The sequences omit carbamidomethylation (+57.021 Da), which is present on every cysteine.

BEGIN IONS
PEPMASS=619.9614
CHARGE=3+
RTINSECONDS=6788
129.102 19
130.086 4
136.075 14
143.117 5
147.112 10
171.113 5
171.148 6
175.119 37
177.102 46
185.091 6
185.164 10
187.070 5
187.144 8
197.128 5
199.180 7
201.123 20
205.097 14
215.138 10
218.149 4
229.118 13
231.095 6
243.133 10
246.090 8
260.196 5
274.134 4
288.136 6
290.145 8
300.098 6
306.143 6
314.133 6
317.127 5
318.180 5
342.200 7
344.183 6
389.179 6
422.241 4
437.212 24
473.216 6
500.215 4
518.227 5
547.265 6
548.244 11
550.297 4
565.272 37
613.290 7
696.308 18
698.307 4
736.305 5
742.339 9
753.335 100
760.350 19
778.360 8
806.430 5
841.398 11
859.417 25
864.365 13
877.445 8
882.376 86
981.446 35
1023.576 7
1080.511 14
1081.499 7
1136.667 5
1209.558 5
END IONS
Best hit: GFTTELEVVEGMQFDR (confidence 99%)
Mods: none | Monoisotopic mass: 1856.8615 Da | Precursor error: +0.5 ppm | Backbone bonds with an ion: 12 of 15 | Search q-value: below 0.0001 | Protein match: Chaperonin GroEL (groEL, A0ABM5LTA9) | Position in protein: 180-195 | Protein's organism: Bacillus atrophaeus | Observed mass: 1856.862 Da | Order not fixed by the main ion series: G1-F2, T4-L6
Annotation:
mz,ion
175.119,y1
290.145,y2
437.212,y3
565.272,y4
696.308,y5
753.335,y6
882.376,y7
981.446,y8
1080.511,y9
1209.558,y10
205.097,b2
306.143,b3
778.360,b7
547.265,y4-H2O
548.244,y4-NH3
274.134,y4-H2O++
736.305,y6-NH3
864.365,y7-H2O
288.136,b3-H2O
389.179,b4-H2O
518.227,b5-H2O
760.350,b7-H2O
859.417,b8-H2O
177.102,a2
187.070,internal-EG
201.123,internal-EV-CO
215.138,internal-EL-CO
229.118,internal-EV
231.095,internal-TE
243.133,internal-EL
317.127,internal-GMQ
342.200,internal-LEV
344.183,internal-TEL

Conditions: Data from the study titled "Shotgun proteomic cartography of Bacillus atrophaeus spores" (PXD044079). Taxonomy: Bacillus atrophaeus ATCC 9372. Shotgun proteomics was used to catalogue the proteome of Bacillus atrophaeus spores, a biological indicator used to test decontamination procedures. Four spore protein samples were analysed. Experimental condition: strain: ATCC 9372; material: spores; extract: SDS-PAGE single band, trypsin digest. Cleaved with trypsin. The spectra were recorded on Q Exactive HF.